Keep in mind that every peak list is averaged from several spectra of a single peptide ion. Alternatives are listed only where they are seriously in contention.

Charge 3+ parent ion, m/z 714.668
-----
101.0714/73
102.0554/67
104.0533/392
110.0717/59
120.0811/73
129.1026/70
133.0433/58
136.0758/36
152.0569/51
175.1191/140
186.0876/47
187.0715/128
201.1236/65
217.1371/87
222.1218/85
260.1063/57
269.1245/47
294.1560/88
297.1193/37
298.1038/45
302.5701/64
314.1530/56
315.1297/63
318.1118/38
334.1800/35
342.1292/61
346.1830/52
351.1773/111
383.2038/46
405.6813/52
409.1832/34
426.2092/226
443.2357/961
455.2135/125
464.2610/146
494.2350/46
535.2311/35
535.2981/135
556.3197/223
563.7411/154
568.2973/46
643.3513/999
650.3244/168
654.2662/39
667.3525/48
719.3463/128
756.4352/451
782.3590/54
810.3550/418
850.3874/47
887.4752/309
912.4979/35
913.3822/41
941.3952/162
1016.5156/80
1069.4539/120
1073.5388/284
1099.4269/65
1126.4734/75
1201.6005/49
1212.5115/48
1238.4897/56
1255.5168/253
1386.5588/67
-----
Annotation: y1 +R at 175.12, y3 +GN at 346.18, y4 +P at 443.24, y4²⁺ at 222.12, y5 +L at 556.32, y6 +S at 643.35, y7 +I at 756.44, y8 +M at 887.48, y9 +E at 1016.52, y10 +G at 1073.54, y11 +Q at 1201.60, b2 +(carb)-IH at 294.16, b3 +G at 351.18, b4 +L at 464.26, b5 +A at 535.30, b6 +D at 650.32, b7 +C(cam) at 810.36, b7²⁺ at 405.68, b8 +M at 941.40, b9 +Q at 1069.45, b9²⁺ at 535.23, b10 +G at 1126.47, b10²⁺ at 563.74, b11 +E at 1255.52, b12 +M at 1386.56, b15²⁺ +ISL at 850.39, y4-NH3 at 426.21, b11-NH3 at 1238.49, a1 at 129.10, a7 at 782.36, internal-QG at 186.09, internal-AD at 187.07, internal-IS at 201.12, internal-MQ at 260.11, internal-PGN at 269.12, internal-QGE-H2O at 297.12, internal-QGE at 315.13, internal-GEM at 318.11, Imm-Q at 101.07, Imm-E at 102.06, Imm-M at 104.05, Imm-H at 110.07, Imm-C(cam) at 133.04
Top hit: (carb)-IHGLADC(cam)MQGEMISLPGNR, confident, 99%
Share of listed intensity explained: 86%; Bond coverage: 16 of 18; Species: Escherichia coli; Stretches of unproven order: I1-H2, G17-N18

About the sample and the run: The sample was obtained from Escherichia coli. Ions fragmented via HCD.